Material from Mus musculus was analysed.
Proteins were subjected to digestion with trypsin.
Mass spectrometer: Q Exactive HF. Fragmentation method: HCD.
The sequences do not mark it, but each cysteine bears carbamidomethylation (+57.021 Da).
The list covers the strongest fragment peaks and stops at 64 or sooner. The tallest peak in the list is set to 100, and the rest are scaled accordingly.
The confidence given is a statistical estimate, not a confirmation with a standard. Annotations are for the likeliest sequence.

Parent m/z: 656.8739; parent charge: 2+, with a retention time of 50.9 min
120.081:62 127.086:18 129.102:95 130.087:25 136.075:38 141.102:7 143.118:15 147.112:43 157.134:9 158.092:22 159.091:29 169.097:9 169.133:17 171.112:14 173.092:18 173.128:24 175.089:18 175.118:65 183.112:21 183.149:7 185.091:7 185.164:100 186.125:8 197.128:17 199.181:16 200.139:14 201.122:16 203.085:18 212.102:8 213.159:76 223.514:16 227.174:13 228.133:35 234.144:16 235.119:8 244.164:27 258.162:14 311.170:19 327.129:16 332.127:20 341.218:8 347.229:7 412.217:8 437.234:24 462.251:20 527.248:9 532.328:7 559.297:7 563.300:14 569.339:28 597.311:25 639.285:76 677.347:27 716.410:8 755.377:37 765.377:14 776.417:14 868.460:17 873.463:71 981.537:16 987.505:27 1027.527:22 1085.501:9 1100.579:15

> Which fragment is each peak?
y1 +K: 147.11
y2 +S: 234.14
y3 +L: 347.23
y4 +N(+0.98): 462.25
y5 +T: 563.30
y6 +N: 677.35
y7 +V: 776.42
y8 +P: 873.46
y8^2: 437.23
y9 +N: 987.51
y10 +L: 1100.58
b2 +VI: 213.16
y1-H2O: 129.10
y1-NH3: 130.09
a2: 185.16
internal-NPV: 311.17
internal-ILN: 341.22
internal-PVNT: 412.22

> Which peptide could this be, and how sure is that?
VILNPVNTN(+0.98)LSK (confidence 98%)

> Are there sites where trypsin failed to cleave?
None were missed.

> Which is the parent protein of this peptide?
Kinesin family member 13B (Kif13b, A0A286YCV9), residues 35 to 46.